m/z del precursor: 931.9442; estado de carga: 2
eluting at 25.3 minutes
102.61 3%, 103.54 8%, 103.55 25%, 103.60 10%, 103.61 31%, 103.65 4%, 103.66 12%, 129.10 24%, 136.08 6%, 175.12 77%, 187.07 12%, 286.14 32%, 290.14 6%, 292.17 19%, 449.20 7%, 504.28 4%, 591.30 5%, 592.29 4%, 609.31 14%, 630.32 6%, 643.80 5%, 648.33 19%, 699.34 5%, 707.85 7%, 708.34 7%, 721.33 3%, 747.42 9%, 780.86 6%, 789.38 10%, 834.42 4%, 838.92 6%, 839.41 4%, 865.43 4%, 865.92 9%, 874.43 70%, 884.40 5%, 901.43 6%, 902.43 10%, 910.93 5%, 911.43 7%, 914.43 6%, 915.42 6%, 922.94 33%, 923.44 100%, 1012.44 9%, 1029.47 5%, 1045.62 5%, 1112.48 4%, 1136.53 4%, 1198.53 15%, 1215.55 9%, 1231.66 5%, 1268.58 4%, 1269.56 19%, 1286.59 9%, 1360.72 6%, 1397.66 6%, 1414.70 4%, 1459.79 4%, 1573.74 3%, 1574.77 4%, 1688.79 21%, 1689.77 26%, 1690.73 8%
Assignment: DAVYKAWQYEYRDR, 99%
Monoisotopic mass: 1861.8747 Da
Error: -0.5 ppm
Intensity explained: 71%
Fragment ions: {"y1": 175.12, "y2": 290.14, "y4": 609.31, "y7": 1029.47, "y8": 1215.55, "y9": 1286.59, "y9 2+": 643.80, "y10": 1414.70, "y10 2+": 707.85, "y11 2+": 789.38, "y12 2+": 838.92, "y13 2+": 874.43, "b2": 187.07, "b3": 286.14, "b4": 449.20, "b6": 648.33, "b7": 834.42, "b12": 1573.74, "b13": 1688.79, "y4-H2O": 591.30, "y4-NH3": 592.29, "y5-NH3": 721.33, "y6-NH3": 884.40, "y7-NH3": 1012.44, "y8-NH3": 1198.53, "y9-H2O": 1268.58, "y9-NH3": 1269.56, "y10-NH3": 1397.66, "y10-NH3 2+": 699.34, "y11-NH3 2+": 780.86, "y13-H2O 2+": 865.43, "y13-NH3 2+": 865.92, "b6-H2O": 630.32, "prec-H2O 2+": 922.94, "prec-NH3 2+": 923.44, "int(YK)": 292.17, "imm Y": 136.08, "y10 2+ isotope": 708.34}

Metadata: Species of origin: Akkermansia muciniphila ATCC BAA-835. Proteolysis: trypsin. These are HCD spectra acquired on Orbitrap Exploris 480.